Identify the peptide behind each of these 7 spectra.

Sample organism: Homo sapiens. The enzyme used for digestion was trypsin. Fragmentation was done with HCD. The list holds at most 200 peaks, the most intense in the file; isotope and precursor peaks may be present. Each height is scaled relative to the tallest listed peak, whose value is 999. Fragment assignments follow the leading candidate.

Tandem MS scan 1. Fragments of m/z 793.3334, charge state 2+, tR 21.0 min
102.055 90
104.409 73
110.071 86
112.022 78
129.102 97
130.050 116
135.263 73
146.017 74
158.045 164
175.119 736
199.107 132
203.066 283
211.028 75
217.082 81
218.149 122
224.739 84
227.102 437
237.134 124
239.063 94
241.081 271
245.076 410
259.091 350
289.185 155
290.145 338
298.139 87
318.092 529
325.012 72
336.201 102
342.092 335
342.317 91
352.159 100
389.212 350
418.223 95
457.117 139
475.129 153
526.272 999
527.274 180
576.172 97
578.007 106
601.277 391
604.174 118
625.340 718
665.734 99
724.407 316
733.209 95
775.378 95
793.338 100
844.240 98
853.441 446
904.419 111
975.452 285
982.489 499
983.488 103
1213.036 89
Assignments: y1 (175.119) | y2 (290.145) | y3 (389.212) | y4 (526.272) | y5 (625.340) | y6 (724.407) | y7 (853.441) | y8 (982.489) | b1 (158.045) | b2 (245.076) | b4 (475.129) | b5 (604.174) | b6 (733.209) | y7-H2O++ (418.223) | b3-H2O (342.092) | b4-H2O (457.117) | b7-H2O (844.240) | a1 (130.050) | a2 (217.082) | int SD (203.066) | int VH (237.134) | int EE-H2O (241.081) | int EE (259.091) | int SDD (318.092) | int VVH (336.201) | int HVD (352.159) | immonium E (102.055) | immonium H (110.071) | y4 isotope (527.274) | y8 isotope (983.488)
Rank 1: [Acetyl]-DSDDEEEVVHVDR
Probability: 0.99
Monoisotopic mass: 1584.6540 Da
Source protein: Syntaxin-1B (STX1B, P61266)

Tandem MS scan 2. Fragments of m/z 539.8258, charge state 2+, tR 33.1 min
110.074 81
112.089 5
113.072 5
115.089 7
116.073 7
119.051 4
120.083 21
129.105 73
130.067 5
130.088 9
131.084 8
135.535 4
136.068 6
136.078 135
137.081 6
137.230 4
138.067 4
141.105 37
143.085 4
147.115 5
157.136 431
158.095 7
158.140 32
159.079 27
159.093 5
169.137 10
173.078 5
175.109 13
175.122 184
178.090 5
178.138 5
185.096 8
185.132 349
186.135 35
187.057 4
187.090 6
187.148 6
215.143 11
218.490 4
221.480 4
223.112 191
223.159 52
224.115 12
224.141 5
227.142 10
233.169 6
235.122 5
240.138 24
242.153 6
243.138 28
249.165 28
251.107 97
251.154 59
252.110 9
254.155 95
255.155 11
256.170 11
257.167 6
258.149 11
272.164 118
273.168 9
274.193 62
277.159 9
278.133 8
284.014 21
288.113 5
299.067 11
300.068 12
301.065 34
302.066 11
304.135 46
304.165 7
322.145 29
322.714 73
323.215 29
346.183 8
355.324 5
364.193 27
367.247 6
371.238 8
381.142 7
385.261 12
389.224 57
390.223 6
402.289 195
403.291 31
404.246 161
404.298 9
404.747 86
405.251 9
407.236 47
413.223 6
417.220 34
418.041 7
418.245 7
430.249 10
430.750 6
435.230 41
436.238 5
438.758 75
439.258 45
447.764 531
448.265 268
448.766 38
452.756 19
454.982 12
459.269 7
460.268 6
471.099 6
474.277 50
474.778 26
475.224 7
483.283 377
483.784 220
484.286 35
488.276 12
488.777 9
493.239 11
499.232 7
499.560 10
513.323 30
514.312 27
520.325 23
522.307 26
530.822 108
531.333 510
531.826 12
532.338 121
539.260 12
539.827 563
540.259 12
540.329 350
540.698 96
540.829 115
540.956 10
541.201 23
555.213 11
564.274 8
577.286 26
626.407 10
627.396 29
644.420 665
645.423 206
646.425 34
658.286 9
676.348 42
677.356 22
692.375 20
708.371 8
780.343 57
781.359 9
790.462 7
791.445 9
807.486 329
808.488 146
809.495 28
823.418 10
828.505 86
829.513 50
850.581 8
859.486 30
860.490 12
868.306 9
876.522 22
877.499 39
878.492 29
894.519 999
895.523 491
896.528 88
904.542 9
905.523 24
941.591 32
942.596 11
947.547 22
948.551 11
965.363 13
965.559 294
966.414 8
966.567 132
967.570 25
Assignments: y1 (175.122) | y2 (274.193) | y4 (531.333) | y5 (644.420) | y5++ (322.714) | y6 (807.486) | y6++ (404.246) | y7 (894.519) | y7++ (447.764) | y8 (965.559) | y8++ (483.283) | b2 (185.132) | b3 (272.164) | b4 (435.230) | b8 (904.542) | y1-NH3 (158.095) | y2-NH3 (257.167) | y4-H2O (513.323) | y4-NH3 (514.312) | y5-H2O (626.407) | y5-NH3 (627.396) | y6-NH3 (790.462) | y7-H2O (876.522) | y7-NH3 (877.499) | y7-H2O++ (438.758) | y8-H2O (947.547) | y8-H2O++ (474.277) | b3-H2O (254.155) | b4-H2O (417.220) | a2 (157.136) | precursor-H2O++ (530.822) | precursor++ (539.827) | int AS (159.079) | immonium R-NH3 (112.089) | immonium Y (136.078) | immonium Y isotope (137.081) | a2 isotope (158.140) | b2 isotope (186.135) | b3-H2O isotope (255.155) | b3 isotope (273.168) | y5++ isotope (323.215) | y6++ isotope (404.747) | y6++ 2nd isotope (405.251) | y7-H2O++ isotope (439.258) | y7++ isotope (448.265) | y7++ 2nd isotope (448.766) | y8-H2O++ isotope (474.778) | y8++ isotope (483.784) | y8++ 2nd isotope (484.286) | y4 isotope (532.338) | precursor++ isotope (540.329) | precursor++ 2nd isotope (540.829) | y5 isotope (645.423) | y5 2nd isotope (646.425) | y6 isotope (808.488) | y6 2nd isotope (809.495) | y7 isotope (895.523) | y7 2nd isotope (896.528) | y8-H2O isotope (948.551) | y8 isotope (966.567) | y8 2nd isotope (967.570)
Rank 1: LASYLTRVR
Probability: 0.99
Monoisotopic mass: 1077.6295 Da
Source protein: Keratin, type I cuticular Ha2 (KRT32, Q14532)

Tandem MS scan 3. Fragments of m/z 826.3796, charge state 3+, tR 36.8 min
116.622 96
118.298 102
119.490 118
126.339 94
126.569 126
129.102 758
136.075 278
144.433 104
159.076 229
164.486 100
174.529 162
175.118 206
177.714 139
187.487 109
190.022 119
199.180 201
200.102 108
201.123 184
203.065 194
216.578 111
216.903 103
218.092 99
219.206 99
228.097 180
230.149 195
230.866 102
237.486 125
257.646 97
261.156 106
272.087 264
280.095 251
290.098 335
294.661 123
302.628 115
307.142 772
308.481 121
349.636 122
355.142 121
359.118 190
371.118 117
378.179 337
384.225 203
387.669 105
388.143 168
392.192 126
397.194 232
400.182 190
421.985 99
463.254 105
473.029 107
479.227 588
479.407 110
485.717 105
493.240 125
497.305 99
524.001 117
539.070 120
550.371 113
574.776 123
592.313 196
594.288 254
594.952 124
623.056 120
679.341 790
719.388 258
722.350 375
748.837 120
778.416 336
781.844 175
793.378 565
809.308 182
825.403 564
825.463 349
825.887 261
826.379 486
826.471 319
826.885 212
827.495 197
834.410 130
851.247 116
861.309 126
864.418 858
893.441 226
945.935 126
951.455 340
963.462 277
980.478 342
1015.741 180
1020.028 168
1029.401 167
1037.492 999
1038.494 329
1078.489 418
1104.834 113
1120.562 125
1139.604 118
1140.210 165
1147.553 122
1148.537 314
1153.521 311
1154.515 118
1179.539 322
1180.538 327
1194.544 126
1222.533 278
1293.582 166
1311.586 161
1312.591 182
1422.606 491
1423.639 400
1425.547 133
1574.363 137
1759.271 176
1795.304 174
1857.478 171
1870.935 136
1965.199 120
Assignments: y2 (307.142) | y3 (378.179) | y4 (479.227) | y5 (592.313) | y6 (679.341) | y7 (778.416) | y8 (893.441) | y9 (980.478) | y10 (1037.492) | b5 (493.240) | b6 (594.288) | b7 (722.350) | b8 (793.378) | b8++ (397.194) | b9 (864.418) | b10 (951.455) | b12 (1153.521) | b14 (1311.586) | b16++ (748.837) | y1-H2O (129.102) | y9-NH3 (963.462) | y11-H2O (1147.553) | y11-NH3 (1148.537) | y11-NH3++ (574.776) | b13-H2O (1222.533) | b14-H2O (1293.582) | b15-NH3 (1422.606) | int AS (159.076) | int QA (200.102) | int SL (201.123) | int SD (203.065) | int SSD-H2O (272.087) | int SSD (290.098) | immonium Y (136.075) | y10 isotope (1038.494) | b12 isotope (1154.515) | b14 isotope (1312.591)
Rank 1: KGGSYTQAASSDSAQGSDVSLTAC[Carbamidomethyl]K with an M+1 precursor
Probability: 0.90
Monoisotopic mass: 2475.1184 Da
Source protein: HLA class I histocompatibility antigen, A alpha chain (HLA-A, P04439)

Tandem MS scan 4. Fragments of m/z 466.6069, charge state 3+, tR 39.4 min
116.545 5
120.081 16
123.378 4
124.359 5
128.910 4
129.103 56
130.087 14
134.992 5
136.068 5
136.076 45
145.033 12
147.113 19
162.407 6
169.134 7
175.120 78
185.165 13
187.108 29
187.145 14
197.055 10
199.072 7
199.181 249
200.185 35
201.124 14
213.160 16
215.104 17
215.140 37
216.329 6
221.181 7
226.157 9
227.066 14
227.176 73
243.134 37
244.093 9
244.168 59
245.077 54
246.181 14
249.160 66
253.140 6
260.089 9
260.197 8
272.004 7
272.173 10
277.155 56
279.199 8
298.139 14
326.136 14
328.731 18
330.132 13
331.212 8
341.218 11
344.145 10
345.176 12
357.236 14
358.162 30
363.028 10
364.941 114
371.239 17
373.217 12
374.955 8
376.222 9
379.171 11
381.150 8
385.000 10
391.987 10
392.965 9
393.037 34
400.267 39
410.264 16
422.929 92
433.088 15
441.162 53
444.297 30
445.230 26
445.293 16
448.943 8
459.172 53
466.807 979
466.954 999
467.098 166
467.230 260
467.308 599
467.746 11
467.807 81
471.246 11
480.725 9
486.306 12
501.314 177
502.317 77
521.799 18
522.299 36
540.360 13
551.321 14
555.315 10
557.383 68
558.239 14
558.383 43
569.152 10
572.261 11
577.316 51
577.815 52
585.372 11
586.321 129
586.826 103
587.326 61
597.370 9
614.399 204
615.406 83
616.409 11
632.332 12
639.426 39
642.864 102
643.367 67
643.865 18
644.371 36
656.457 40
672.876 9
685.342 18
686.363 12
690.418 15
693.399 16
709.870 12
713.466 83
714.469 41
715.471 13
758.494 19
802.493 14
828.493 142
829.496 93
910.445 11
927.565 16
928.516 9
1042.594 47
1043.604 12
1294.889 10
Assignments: y1 (147.113) | y2 (244.168) | y3 (400.267) | y4 (501.314) | y5 (614.399) | y6 (713.466) | y6++ (357.236) | y7 (828.493) | y8 (927.565) | y9 (1042.594) | y9++ (521.799) | y10++ (586.321) | y11++ (642.864) | b2 (227.176) | b4 (471.246) | b6 (685.342) | y1-H2O (129.103) | y1-NH3 (130.087) | y2-H2O (226.157) | y5-NH3 (597.370) | y10-H2O++ (577.316) | a2 (199.181) | int VI-CO (185.165) | int N[Deamidated]V-CO (187.108) | int IT-CO (187.145) | int VI (213.160) | int N[Deamidated]V (215.104) | int IT (215.140) | int EN[Deamidated]-H2O (227.066) | int IE (243.134) | int EN[Deamidated] (245.077) | int EN[Deamidated]V-H2O (326.136) | int N[Deamidated]VD (330.132) | int EN[Deamidated]V (344.145) | int IEN[Deamidated] (358.162) | int ITR (371.239) | int EN[Deamidated]VD (459.172) | a2 isotope (200.185) | y4 isotope (502.317) | y10-H2O++ isotope (577.815) | y10++ isotope (586.826) | y10++ 2nd isotope (587.326) | y5 isotope (615.406) | y5 2nd isotope (616.409) | y11++ isotope (643.367) | y11++ 2nd isotope (643.865) | y6 isotope (714.469) | y6 2nd isotope (715.471) | y7 isotope (829.496) | y9 isotope (1043.604)
Rank 1: IIEN[Deamidated]VDVITRPK
Probability: 0.99
Monoisotopic mass: 1396.7926 Da
Source protein: Actin-related protein 8 (ACTR8, Q9H981)

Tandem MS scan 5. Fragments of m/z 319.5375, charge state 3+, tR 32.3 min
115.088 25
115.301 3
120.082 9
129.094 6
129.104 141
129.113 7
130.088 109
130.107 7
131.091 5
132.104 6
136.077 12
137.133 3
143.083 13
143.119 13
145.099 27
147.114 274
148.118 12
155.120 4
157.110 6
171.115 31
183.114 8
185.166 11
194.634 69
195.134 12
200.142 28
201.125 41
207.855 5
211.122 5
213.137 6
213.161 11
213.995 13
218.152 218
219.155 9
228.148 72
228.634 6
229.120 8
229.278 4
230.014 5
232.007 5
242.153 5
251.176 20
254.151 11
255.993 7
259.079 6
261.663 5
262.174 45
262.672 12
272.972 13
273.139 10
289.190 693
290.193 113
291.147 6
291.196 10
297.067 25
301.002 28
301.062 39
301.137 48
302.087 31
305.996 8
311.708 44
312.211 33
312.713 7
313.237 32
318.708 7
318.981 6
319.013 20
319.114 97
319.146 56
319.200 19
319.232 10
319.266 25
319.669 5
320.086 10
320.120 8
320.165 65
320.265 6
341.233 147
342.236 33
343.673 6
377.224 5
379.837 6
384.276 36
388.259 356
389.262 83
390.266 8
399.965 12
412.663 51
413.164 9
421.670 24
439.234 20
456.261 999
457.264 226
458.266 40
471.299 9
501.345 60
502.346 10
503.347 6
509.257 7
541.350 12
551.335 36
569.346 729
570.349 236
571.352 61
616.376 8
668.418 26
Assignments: y1 (147.114) | y2 (218.152) | y3 (289.190) | y3++ (145.099) | y4 (388.259) | y4++ (194.634) | y5 (501.345) | y5++ (251.176) | y6 (616.376) | b2 (228.148) | b3 (341.233) | b4 (456.261) | b4++ (228.634) | b5 (569.346) | b6 (668.418) | y1-H2O (129.104) | y1-NH3 (130.088) | y2-H2O (200.142) | y2-NH3 (201.125) | b2-NH3 (211.122) | b4-NH3 (439.234) | b5-H2O (551.335) | a1 (129.113) | a3 (313.237) | a5 (541.350) | int AA-CO (115.088) | int AA (143.083) | int VA-CO (143.119) | int VA (171.115) | int LV-CO (185.166) | int LV (213.161) | int LD (229.120) | int VAA (242.153) | y1-H2O isotope (130.107) | y1-NH3 isotope (131.091) | y1 isotope (148.118) | y4++ isotope (195.134) | y2 isotope (219.155) | y3 isotope (290.193) | y3 2nd isotope (291.196) | b3 isotope (342.236) | y4 isotope (389.262) | y4 2nd isotope (390.266) | b4 isotope (457.264) | b4 2nd isotope (458.266) | y5 isotope (502.346) | y5 2nd isotope (503.347) | b5 isotope (570.349) | b5 2nd isotope (571.352)
Rank 1: RALDLVAAK
Probability: 0.99
Monoisotopic mass: 955.5815 Da
Source protein: 26S proteasome non-ATPase regulatory subunit 3 (PSMD3, O43242)

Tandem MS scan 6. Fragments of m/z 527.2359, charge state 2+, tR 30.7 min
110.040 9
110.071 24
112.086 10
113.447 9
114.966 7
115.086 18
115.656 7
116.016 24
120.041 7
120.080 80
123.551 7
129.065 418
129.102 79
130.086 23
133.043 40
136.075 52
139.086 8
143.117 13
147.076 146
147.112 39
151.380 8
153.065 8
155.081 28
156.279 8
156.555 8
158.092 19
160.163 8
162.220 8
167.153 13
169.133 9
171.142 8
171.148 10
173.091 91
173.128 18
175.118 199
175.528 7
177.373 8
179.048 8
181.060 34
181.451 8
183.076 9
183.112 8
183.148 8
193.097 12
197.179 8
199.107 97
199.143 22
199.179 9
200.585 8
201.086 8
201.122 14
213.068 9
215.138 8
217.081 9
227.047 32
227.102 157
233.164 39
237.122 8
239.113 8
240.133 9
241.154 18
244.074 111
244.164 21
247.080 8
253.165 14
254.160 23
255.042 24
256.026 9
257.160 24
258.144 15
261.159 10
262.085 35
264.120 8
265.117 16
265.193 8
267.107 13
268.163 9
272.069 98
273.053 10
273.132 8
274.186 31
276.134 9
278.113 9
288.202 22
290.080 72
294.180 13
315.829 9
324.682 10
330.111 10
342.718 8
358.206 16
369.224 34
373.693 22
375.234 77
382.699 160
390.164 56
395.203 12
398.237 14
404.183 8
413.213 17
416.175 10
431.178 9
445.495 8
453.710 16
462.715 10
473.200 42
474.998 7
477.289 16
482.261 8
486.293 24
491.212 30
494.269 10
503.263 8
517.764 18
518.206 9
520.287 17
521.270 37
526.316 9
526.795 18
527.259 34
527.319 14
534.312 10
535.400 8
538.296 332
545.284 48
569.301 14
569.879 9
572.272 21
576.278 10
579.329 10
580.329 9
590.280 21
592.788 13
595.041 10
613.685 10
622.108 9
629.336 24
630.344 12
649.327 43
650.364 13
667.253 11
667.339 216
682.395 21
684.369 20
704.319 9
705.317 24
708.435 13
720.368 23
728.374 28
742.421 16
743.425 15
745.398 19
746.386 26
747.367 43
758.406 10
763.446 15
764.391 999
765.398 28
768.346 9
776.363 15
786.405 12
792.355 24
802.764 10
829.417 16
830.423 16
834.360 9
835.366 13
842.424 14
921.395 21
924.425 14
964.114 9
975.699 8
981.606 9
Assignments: y1 (175.118) | y2 (274.186) | y3 (375.234) | y4 (538.296) | y5 (667.339) | y6 (764.391) | y6++ (382.699) | y7 (924.425) | y7++ (462.715) | b2 (290.080) | y1-NH3 (158.092) | y2-NH3 (257.160) | y3-NH3 (358.206) | y4-H2O (520.287) | y4-NH3 (521.270) | y5-H2O (649.327) | y6-H2O (746.386) | y6-NH3 (747.367) | y6-H2O++ (373.693) | y7-H2O++ (453.710) | b2-H2O (272.069) | a2 (262.085) | int TV-CO (173.128) | int TV-H2O (183.112) | int PE-CO (199.107) | int TV (201.122) | int PE (227.102) | int YT-CO (237.122) | int YT (265.117) | int PEY (390.164) | int PEYT (491.212) | int PEYTV (590.280) | immonium R-NH3 (112.086) | immonium C(cam) (133.043) | immonium Y (136.075) | y6 isotope (765.398)
Rank 1: EC[Carbamidomethyl]PEYTVR
Probability: 0.99
Monoisotopic mass: 1052.4597 Da
Source protein: Tyrosine-protein phosphatase non-receptor type 7 (PTPN7, P35236)

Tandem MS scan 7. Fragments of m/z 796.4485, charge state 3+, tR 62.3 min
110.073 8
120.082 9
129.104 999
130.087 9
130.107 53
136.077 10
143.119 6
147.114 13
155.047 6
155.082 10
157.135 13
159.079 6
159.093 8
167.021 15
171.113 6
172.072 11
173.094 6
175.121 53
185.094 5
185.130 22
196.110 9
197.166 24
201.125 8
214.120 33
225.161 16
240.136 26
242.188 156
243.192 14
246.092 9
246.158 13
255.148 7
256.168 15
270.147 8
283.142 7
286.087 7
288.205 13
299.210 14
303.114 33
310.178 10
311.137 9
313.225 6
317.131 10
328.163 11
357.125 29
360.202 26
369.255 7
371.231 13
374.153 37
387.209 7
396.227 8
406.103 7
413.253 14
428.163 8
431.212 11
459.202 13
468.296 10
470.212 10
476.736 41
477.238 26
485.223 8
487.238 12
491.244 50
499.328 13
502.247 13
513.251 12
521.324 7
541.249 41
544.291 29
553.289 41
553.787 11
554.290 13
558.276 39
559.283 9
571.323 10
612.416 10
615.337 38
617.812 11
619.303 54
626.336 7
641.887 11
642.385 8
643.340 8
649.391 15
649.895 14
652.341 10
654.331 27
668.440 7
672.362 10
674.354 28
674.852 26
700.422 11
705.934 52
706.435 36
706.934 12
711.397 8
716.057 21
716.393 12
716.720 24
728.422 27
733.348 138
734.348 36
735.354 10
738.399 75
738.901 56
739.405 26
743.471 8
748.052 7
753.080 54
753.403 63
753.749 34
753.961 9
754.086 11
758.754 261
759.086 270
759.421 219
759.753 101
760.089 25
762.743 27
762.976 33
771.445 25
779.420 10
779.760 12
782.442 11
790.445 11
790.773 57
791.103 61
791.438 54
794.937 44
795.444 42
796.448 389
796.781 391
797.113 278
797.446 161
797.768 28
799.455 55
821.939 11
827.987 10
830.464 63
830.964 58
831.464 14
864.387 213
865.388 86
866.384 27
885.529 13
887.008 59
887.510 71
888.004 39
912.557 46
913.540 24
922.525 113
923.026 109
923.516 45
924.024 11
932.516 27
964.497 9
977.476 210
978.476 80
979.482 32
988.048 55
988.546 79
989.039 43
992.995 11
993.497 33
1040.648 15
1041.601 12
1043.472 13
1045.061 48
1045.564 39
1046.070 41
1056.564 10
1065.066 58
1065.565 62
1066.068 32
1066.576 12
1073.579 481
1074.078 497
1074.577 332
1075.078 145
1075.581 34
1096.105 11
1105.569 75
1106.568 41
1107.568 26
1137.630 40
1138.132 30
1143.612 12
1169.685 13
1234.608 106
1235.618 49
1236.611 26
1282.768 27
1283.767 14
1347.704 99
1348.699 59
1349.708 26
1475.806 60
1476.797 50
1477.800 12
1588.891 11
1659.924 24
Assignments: y1 (175.121) | y2 (246.158) | y3 (360.202) | y4 (491.244) | y5 (619.303) | y6 (733.348) | y7 (864.387) | y8 (977.476) | y9 (1105.569) | y9++ (553.289) | y10 (1234.608) | y10++ (617.812) | y11 (1347.704) | y11++ (674.354) | y12 (1475.806) | y12++ (738.399) | y13 (1588.891) | y14 (1659.924) | y14++ (830.464) | y15++ (887.008) | y16++ (922.525) | y17++ (988.048) | y18++ (1045.061) | y19++ (1073.579) | y19+++ (716.057) | y20++ (1137.630) | y20+++ (758.754) | b2 (242.188) | b3 (299.210) | b4 (413.253) | b5 (544.291) | b6 (615.337) | b7 (728.422) | b8 (799.455) | b10 (1040.648) | b12 (1282.768) | b12++ (641.887) | b13++ (705.934) | b15++ (827.987) | y14-NH3++ (821.939) | y19-NH3++ (1065.066) | b2-NH3 (225.161) | b4-NH3 (396.227) | b7-NH3 (711.397) | b8-NH3 (782.442) | b14-NH3++ (753.961) | a7 (700.422) | precursor-H2O+++ (790.445) | precursor-NH3+++ (790.773) | precursor+++ (796.448) | int AL-CO (157.135) | int GN (172.072) | int AL (185.130) | int NM (246.092) | int ALA (256.168) | int GNM (303.114) | int AIK (313.225) | int NMA (317.131) | int ALAI (369.255) | int KLE (371.231) | int MNQ (374.153) | int MALA (387.209) | int KGNM (431.212) | int LMNQ (487.238) | int KLEK (499.328) | b2 isotope (243.192) | y9++ isotope (553.787) | y9++ 2nd isotope (554.290) | b12++ isotope (642.385) | y11++ isotope (674.852) | b13++ isotope (706.435) | b13++ 2nd isotope (706.934) | y19+++ isotope (716.393) | y6 isotope (734.348) | y6 2nd isotope (735.354) | y12++ isotope (738.901) | y12++ 2nd isotope (739.405) | y20+++ isotope (759.086) | y20+++ 2nd isotope (759.421) | y20+++ 3rd isotope (759.753) | precursor-NH3+++ isotope (791.103) | precursor-NH3+++ 2nd isotope (791.438) | precursor+++ isotope (796.781) | precursor+++ 2nd isotope (797.113) | precursor+++ 3rd isotope (797.446) | y14++ isotope (830.964) | y14++ 2nd isotope (831.464) | y7 isotope (865.388) | y7 2nd isotope (866.384) | y15++ isotope (887.510) | y15++ 2nd isotope (888.004) | y16++ isotope (923.026) | y8 isotope (978.476) | y8 2nd isotope (979.482) | y17++ isotope (988.546) | y17++ 2nd isotope (989.039) | y18++ isotope (1045.564) | y18++ 2nd isotope (1046.070) | y19-NH3++ isotope (1065.565) | y19-NH3++ 2nd isotope (1066.068) | y19-NH3++ 3rd isotope (1066.576) | y19++ isotope (1074.078) | y19++ 2nd isotope (1074.577) | y19++ 3rd isotope (1075.078) | y9 isotope (1106.568) | y9 2nd isotope (1107.568) | y20++ isotope (1138.132) | y10 isotope (1235.618) | y10 2nd isotope (1236.611) | b12 isotope (1283.767) | y11 isotope (1348.699) | y11 2nd isotope (1349.708) | y12 isotope (1476.797) | y12 2nd isotope (1477.800)
Rank 1: IKGNMALAIKLEKLMNQMNAR
Probability: 0.99
Monoisotopic mass: 2386.3011 Da
Source protein: Hydroxysteroid dehydrogenase-like protein 2 (HSDL2, Q6YN16)